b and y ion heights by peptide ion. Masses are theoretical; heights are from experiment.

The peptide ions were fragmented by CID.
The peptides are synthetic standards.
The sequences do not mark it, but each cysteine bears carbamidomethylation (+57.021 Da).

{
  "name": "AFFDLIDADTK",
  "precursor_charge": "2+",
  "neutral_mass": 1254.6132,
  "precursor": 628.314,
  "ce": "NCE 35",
  "MZ": [219.113,248.160,363.187,366.181,434.225,481.208,519.261,549.251,592.795,594.292,662.336,707.376,775.420,822.403,890.447,893.440,1008.467,1037.515,1109.515],
  "int": [17,10,12,9,15,14,39,74,8,59,96,46,26,12,50,14,13,100,6],
  "annotation": ["b2","y2","y3","b3","y4","b4","y9^2","y5","y10^2","b5","y6","b6","y7","b7","y8","b8","b9","y9","b10"]
}

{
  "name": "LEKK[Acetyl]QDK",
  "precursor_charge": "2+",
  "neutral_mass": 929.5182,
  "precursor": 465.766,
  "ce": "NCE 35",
  "MZ": [147.113,243.134,262.140,344.703,371.229,390.198,392.714,409.224,541.334,560.304,669.393,688.399,784.420,817.441],
  "int": [6,32,8,73,1,18,6,42,17,42,17,100,26,14],
  "annotation": ["y1","b2","y2","y5^2","b3","y3","b6^2","y6^2","b4","y4","b5","y5","b6","y6"]
}

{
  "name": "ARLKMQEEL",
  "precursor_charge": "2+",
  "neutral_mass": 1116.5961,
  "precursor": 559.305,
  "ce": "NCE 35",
  "MZ": [228.146,261.145,300.686,341.230,364.715,389.194,390.187,429.237,469.325,493.758,518.246,523.787,600.365,649.286,728.424,777.381,857.466,890.465,986.509],
  "int": [11,3,2,9,8,6,3,23,33,100,10,5,20,6,34,3,24,7,3],
  "annotation": ["b2","y2","b5^2","b3","b6^2","y6^2","y3","b7^2","b4","b8^2","y4","y8^2","b5","y5","b6","y6","b7","y7","b8"]
}

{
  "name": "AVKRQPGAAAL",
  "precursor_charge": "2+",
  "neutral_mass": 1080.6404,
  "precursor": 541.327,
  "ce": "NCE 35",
  "MZ": [171.113,203.139,274.176,299.208,369.224,392.227,404.743,440.262,455.309,456.275,475.780,499.287,505.809,583.367,680.420,737.442,783.447,808.479,879.516,911.542],
  "int": [2,2,1,7,3,2,12,44,5,36,100,22,6,18,4,3,11,6,3,4],
  "annotation": ["b2","y2","y3","b3","b7^2","y8^2","b8^2","b9^2","b4","y9^2","b10^2","y6","y10^2","b5","b6","b7","y8","b8","b9","y9"]
}

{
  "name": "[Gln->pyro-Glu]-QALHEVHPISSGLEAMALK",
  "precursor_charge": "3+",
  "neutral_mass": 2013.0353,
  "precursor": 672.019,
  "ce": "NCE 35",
  "MZ": [260.197,296.160,331.234,399.698,433.219,448.225,460.250,462.274,503.766,504.767,533.312,548.283,560.308,562.262,591.799,608.834,620.309,661.330,662.354,676.852,677.363,726.898,741.373,775.438,776.891,791.419,798.389,832.460,842.412,859.948,877.930,895.442,916.490,919.492,934.472,952.009,1006.524,1008.526,1095.558,1119.608,1216.661],
  "int": [4,1,5,19,17,15,3,4,4,42,14,21,3,23,6,84,15,29,25,1,4,12,24,10,62,28,95,18,20,6,29,3,3,22,5,2,100,22,2,6,12],
  "annotation": ["y2","b3","y3","b7^2","b4","b8^2","y9^2","y4","y10^2","b9^2","y5","b10^2","y11^2","b5","b11^2","y12^2","b12^2","b6","y6","b13^2","y13^2","y14^2","b14^2","y7","b15^2","y15^2","b7","y8","b16^2","y16^2","b17^2","b8","y17^2","y9","b18^2","y18^2","y10","b9","b10","y11","y12"]
}